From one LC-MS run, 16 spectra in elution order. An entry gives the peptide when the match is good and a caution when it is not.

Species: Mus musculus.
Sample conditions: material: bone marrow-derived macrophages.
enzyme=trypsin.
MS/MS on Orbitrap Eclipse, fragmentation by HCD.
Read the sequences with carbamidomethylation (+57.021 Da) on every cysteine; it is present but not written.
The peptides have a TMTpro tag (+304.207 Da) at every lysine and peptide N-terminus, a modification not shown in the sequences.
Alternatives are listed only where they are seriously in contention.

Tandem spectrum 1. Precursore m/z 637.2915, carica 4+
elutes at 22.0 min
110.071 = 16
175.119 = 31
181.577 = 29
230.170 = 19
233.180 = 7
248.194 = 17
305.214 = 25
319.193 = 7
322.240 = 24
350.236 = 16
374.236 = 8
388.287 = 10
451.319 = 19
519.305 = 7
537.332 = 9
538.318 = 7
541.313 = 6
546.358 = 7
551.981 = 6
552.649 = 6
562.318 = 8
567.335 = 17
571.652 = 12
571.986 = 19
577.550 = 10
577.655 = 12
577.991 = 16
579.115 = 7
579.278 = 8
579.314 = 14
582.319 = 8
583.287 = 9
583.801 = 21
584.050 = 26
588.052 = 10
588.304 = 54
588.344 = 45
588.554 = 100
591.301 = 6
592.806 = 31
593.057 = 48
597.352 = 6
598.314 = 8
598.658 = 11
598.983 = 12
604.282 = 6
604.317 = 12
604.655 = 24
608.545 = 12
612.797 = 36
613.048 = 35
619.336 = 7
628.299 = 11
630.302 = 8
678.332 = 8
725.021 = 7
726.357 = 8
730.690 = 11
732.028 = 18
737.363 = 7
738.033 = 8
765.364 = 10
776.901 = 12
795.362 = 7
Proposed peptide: QIS[+79.9663]RHNS[+79.9663]TTSSTSSGGYRR (outside chance, 25%)
Peak assignments:
110.071,immonium H
175.119,y1
305.214,tag ion
546.358,b2
591.301,y5-17
612.797,precursor-98^4+
613.048,precursor-98^4+ M+1
630.302,y12^2+
678.332,y6-17
765.364,y7-17

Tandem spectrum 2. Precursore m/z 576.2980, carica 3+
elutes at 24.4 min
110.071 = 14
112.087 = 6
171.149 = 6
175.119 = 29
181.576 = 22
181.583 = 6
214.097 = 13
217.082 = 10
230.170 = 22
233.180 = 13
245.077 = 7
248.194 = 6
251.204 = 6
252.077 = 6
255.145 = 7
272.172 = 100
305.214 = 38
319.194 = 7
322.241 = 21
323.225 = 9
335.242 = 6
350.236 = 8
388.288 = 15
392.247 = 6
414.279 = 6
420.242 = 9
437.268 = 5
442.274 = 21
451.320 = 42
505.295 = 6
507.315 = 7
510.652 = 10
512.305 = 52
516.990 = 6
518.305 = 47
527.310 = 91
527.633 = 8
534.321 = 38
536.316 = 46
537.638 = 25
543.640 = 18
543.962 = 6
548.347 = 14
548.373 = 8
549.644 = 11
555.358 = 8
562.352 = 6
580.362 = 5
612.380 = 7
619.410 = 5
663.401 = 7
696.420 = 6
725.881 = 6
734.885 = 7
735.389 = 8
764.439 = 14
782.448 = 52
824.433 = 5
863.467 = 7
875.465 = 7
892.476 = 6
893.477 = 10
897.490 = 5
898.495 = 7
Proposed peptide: unknown

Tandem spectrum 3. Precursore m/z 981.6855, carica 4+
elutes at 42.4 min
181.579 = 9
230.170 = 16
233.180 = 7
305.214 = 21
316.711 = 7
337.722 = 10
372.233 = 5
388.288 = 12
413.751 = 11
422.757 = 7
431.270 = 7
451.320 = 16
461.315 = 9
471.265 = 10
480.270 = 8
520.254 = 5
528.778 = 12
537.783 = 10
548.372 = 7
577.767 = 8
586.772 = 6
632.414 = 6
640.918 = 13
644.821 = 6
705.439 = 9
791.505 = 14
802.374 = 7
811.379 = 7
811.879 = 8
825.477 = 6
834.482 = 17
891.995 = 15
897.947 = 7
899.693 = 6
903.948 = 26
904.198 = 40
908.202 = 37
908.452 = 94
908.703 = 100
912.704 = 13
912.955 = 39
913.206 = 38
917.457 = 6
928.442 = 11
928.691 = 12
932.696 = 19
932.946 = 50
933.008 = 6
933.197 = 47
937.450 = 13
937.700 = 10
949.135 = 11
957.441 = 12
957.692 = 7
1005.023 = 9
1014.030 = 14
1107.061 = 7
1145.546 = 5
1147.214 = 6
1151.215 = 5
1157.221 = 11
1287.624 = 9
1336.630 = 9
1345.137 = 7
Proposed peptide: none found

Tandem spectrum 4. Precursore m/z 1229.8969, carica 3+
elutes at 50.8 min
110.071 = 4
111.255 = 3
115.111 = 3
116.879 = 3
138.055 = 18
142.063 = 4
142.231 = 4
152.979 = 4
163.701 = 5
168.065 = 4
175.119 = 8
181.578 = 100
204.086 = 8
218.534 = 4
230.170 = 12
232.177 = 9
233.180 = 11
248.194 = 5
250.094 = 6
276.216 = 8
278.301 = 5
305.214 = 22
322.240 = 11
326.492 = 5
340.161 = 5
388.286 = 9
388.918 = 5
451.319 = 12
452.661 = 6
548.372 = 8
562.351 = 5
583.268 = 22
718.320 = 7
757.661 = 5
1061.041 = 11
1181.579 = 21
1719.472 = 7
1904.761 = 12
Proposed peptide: unidentified

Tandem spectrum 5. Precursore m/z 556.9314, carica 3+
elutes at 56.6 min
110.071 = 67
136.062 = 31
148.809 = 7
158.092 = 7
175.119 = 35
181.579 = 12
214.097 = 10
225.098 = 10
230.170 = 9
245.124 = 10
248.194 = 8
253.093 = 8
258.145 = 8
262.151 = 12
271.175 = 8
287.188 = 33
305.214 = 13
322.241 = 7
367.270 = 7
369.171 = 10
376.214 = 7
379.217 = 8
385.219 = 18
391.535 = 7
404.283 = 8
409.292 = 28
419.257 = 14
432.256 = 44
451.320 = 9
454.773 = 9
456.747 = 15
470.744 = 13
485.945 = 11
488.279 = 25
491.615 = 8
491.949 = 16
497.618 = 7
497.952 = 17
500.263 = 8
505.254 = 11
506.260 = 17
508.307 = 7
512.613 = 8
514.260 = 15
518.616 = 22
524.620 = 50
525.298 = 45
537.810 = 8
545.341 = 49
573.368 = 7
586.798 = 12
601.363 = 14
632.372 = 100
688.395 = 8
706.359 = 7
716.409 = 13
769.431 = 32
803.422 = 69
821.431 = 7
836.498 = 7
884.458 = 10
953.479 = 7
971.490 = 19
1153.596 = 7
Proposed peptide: no peptide assigned

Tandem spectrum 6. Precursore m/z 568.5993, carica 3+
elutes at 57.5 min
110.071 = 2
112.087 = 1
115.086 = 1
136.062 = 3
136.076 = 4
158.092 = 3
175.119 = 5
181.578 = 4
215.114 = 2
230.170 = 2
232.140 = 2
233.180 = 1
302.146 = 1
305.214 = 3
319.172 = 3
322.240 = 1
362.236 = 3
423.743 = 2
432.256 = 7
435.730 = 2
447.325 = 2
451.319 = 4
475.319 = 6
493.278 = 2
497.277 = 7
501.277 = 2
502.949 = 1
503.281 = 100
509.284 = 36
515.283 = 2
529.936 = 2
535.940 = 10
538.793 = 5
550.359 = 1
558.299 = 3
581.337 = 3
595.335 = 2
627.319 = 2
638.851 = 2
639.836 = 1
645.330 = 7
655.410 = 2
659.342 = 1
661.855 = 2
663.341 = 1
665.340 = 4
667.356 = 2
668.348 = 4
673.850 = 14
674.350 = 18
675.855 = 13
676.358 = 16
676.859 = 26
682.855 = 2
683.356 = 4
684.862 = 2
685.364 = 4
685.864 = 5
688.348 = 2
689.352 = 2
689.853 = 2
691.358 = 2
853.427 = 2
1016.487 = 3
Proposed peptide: GLY[+79.9663]SRSGS[+79.9663]LSGR (uncertain, 40%); or GLYS[+79.9663]RSGS[+79.9663]LSGR (outside chance, 30%); or GLY[+79.9663]S[+79.9663]RSGSLSGR (outside chance, 15%)
The site of the modification is ambiguous.
Peak assignments for the first candidate:
112.087,immonium R-17
136.076,immonium Y
158.092,y1-17
175.119,y1
215.114,y2-17
232.140,y2
302.146,y3-17
305.214,tag ion
319.172,y3
362.236,b1
432.256,y4
447.325,a2
475.319,b2
501.277,y5-98
535.940,precursor-98^3+
558.299,y6-98
645.330,y7-98

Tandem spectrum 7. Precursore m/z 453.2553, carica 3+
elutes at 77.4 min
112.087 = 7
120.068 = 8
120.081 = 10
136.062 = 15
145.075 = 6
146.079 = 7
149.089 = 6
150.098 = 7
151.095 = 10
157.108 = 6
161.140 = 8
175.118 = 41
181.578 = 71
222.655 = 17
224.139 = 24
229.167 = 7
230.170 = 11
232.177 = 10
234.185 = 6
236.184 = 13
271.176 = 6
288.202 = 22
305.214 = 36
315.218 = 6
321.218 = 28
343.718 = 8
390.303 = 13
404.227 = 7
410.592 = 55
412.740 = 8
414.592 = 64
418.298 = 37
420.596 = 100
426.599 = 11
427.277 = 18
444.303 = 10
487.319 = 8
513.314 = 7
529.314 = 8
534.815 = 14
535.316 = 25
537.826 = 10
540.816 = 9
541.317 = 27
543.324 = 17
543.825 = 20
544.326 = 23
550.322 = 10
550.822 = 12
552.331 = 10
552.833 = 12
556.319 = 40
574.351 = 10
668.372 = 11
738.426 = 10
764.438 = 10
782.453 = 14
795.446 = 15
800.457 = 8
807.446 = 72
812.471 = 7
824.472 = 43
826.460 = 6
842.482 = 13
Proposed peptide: LS[+79.9663]SLERLR (uncertain, 55%); or LSS[+79.9663]LERLR (uncertain, 40%)
The site of the modification is ambiguous.
Peak assignments for the first candidate:
112.087,immonium R-17
157.108,y1-18
175.118,y1
222.655,y3^2+
271.176,y2-17
288.202,y2
305.214,tag ion
343.718,y5^2+
390.303,a1
418.298,b1
420.596,precursor-98^3+
427.277,y3-17
444.303,y3
487.319,b2-98
556.319,y4-17
574.351,b3-98
842.482,y7-98

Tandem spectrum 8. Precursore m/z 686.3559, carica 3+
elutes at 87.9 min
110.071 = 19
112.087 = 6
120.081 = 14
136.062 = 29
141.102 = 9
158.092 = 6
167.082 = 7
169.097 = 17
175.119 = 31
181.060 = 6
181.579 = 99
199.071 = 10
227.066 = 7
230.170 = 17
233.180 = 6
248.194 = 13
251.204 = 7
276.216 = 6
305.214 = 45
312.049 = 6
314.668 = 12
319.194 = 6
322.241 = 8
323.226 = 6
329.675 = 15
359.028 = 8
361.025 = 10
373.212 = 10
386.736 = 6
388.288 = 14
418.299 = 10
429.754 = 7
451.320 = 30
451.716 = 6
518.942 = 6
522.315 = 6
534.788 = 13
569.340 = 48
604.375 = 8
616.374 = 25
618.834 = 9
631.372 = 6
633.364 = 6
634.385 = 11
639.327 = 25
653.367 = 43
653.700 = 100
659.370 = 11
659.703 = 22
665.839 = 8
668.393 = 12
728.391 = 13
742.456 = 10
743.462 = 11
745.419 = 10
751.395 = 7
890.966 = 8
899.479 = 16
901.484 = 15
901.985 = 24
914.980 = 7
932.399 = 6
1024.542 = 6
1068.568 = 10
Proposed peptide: no reliable match

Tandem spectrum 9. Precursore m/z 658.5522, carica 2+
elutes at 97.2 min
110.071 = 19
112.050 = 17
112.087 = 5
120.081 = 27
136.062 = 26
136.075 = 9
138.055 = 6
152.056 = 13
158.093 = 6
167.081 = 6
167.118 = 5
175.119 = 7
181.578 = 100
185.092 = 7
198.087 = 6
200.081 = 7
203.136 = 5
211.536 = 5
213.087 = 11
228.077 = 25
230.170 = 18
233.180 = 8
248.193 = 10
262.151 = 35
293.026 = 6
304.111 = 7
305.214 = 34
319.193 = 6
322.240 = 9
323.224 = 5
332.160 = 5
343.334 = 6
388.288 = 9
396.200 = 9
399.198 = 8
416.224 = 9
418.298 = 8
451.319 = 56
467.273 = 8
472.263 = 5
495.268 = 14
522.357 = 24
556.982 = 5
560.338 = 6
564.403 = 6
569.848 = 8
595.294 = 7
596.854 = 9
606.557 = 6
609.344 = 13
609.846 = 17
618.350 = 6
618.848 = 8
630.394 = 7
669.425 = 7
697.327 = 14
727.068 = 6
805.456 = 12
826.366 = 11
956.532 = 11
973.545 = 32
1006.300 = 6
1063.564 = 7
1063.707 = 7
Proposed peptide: unassigned

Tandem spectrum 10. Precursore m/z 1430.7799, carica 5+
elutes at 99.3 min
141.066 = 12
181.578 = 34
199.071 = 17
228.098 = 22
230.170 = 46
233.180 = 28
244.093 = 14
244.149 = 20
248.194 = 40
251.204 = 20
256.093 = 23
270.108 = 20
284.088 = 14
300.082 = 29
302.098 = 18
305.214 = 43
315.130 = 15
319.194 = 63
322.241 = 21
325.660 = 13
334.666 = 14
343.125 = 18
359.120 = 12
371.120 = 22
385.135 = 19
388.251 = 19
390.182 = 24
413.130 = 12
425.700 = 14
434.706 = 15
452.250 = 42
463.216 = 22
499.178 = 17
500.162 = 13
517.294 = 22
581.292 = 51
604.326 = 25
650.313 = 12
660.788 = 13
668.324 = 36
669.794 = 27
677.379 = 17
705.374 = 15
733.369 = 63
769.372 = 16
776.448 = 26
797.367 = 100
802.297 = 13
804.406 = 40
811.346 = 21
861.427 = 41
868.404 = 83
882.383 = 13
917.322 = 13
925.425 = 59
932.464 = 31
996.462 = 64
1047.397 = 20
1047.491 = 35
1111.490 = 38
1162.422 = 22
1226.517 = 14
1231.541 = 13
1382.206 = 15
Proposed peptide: unidentified

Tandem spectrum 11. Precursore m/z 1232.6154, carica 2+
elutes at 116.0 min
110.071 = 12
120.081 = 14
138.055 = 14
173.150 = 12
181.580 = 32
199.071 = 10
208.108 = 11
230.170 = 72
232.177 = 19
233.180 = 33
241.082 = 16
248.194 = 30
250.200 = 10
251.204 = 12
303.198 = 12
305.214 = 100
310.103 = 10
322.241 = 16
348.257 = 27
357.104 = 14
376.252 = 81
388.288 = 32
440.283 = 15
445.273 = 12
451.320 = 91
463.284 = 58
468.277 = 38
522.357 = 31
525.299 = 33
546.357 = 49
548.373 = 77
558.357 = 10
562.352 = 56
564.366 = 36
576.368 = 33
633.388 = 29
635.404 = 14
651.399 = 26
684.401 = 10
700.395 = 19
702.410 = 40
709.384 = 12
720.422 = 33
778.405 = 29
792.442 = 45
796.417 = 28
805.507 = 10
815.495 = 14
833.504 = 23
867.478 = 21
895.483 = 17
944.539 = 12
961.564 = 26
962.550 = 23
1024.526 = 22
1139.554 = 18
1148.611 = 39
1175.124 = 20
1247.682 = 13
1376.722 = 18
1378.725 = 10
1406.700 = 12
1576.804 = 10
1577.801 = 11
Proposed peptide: none found

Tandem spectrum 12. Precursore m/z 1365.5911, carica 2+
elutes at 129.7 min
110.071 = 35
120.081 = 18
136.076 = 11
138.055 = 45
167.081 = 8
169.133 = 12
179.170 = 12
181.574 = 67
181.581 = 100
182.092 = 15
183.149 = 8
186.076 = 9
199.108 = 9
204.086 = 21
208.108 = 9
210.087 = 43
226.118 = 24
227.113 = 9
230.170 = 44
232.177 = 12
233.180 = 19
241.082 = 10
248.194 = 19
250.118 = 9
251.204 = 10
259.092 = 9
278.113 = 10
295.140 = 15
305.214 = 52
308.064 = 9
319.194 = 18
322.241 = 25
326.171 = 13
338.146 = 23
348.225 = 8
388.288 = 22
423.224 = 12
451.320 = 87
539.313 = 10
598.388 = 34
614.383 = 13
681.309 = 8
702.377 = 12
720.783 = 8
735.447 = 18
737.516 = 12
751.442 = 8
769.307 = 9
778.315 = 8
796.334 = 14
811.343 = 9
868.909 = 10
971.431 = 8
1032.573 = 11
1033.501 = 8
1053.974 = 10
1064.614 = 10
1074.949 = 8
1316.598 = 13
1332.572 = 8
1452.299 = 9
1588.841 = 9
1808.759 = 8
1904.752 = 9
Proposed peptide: no confident match

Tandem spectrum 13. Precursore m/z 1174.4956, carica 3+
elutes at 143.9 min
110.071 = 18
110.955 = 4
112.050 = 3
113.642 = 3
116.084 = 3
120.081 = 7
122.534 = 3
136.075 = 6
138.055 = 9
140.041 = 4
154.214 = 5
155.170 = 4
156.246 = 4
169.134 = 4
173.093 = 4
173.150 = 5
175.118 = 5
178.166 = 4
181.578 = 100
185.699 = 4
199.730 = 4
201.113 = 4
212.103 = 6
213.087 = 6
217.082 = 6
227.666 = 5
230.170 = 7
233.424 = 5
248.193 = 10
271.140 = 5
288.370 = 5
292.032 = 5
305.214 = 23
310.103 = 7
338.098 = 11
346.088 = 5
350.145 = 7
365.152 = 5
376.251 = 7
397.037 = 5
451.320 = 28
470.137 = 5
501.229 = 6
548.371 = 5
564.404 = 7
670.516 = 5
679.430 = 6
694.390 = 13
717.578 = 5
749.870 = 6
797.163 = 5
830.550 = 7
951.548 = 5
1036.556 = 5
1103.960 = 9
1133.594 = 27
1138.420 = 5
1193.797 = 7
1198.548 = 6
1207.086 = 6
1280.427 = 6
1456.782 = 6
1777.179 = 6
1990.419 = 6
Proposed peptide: unidentified

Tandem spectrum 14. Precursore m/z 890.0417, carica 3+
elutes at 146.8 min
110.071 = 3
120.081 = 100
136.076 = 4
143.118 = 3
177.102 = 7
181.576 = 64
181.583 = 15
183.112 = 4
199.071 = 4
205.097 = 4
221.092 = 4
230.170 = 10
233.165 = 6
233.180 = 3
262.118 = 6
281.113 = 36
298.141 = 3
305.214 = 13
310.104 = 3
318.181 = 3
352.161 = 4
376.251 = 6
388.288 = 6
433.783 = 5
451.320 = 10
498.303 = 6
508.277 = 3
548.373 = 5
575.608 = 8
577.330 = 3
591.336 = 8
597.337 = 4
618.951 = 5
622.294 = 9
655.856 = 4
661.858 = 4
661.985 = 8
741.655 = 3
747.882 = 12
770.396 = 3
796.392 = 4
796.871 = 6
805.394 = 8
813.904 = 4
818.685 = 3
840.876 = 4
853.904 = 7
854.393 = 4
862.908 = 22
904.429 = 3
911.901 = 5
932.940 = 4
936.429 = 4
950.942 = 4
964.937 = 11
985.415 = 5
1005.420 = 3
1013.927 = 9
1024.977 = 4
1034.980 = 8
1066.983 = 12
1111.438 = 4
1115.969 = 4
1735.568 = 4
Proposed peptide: unassigned

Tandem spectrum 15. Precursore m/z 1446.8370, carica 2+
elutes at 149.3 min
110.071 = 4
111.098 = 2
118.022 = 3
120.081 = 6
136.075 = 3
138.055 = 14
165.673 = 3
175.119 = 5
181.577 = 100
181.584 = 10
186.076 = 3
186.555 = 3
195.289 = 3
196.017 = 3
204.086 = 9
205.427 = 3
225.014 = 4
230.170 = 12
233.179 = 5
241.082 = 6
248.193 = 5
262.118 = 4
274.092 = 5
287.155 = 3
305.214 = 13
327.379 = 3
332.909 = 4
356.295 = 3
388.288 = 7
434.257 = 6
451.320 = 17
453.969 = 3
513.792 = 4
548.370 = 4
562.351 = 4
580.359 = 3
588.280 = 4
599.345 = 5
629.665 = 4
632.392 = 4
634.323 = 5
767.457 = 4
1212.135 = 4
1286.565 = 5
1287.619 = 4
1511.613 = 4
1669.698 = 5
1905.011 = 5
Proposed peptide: no reliable match

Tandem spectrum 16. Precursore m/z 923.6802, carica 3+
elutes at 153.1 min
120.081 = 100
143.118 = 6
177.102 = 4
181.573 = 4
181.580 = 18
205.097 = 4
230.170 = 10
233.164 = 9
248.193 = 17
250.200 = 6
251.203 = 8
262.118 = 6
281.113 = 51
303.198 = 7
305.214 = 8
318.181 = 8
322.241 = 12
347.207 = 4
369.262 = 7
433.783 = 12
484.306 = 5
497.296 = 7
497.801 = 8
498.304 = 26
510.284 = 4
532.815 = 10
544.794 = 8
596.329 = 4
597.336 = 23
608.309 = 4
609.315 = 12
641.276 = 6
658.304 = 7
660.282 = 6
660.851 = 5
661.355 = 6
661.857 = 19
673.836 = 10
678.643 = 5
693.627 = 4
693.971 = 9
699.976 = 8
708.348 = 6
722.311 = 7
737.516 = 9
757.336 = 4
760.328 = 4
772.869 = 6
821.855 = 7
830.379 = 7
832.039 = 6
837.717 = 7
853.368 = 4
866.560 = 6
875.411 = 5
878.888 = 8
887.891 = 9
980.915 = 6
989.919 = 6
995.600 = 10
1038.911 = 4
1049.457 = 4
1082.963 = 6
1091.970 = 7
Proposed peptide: unassigned